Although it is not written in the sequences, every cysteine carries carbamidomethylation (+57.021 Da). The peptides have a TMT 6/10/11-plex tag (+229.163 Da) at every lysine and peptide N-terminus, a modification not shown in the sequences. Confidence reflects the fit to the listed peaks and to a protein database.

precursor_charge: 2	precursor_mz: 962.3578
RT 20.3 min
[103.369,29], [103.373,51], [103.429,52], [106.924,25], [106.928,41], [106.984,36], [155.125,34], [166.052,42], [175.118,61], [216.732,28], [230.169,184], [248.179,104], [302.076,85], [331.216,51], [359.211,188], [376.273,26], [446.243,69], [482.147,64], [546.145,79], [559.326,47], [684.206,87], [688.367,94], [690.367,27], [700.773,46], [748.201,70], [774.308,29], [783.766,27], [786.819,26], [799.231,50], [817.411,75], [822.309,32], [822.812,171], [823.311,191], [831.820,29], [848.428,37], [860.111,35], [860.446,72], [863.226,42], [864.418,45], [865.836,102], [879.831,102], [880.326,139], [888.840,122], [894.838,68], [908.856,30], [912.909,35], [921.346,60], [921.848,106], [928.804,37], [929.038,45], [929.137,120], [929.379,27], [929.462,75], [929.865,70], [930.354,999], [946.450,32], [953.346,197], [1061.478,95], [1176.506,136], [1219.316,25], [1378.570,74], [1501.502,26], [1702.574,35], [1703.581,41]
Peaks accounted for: 166.052 [y1 +M(ox)] | 546.145 [y4 +ED(na)N] | 748.201 [y6 +SD] | 863.226 [y7 +D] | 359.211 [b1 +E] | 446.243 [b2 +S] | 559.326 [b3 +L] | 688.367 [b4 +E] | 817.411 [b5 +E] | 946.450 [b6 +E] | 1061.478 [b7 +D] | 1176.506 [b8 +D] | 1378.570 [b10 +SD] | 482.147 [y4-CH4SO] | 684.206 [y6-CH4SO] | 799.231 [y7-CH4SO] | 1219.316 [y10-NH3] | 1501.502 [y13-CH4SO] | 331.216 [a1] | 930.354 [precursor-CH4SO(2+)] | 953.346 [precursor-H2O(2+)] | 230.169 [tag ion]
Sequences that fit:
#1 ESLEEEDDSDEDNM(ox) and a sodium ion in place of a proton (+21.982 Da), position not fixed by the fragments (90%)
Taxon: Danio rerio | Precursor neutral mass: 1922.701 Da

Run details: Sample from Danio rerio. Sample conditions: material: liver; extract: IMAC phosphopeptide enrichment; tmt mix: wild type and elovl6 knockout livers. Enzyme used for proteolysis: trypsin. Note that the data were acquired on Q Exactive Plus with HCD fragmentation.